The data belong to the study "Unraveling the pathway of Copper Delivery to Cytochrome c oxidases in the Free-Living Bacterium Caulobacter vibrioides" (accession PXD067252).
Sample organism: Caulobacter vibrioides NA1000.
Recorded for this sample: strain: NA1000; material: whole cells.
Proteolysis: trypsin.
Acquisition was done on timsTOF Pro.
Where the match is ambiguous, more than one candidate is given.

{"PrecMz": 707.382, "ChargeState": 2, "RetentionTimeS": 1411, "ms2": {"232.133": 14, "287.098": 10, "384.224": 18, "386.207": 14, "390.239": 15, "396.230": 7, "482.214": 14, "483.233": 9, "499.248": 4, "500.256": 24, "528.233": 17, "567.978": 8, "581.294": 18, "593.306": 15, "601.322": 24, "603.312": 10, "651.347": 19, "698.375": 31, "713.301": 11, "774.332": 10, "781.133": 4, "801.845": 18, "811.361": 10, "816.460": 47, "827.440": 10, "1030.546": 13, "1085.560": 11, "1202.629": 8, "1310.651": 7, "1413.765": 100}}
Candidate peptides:
* IVNGDVPESLKDK (confidence 0.90)
Calculated mass: 1412.7511 Da | Share of listed intensity explained: 49% | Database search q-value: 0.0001
Ions assigned:
390.239: y3
816.460: y7
1030.546: y9
384.224: b4
499.248: b5
581.294: b6-NH3
698.375: prec-H2O++
1413.765: prec
287.098: internal NGD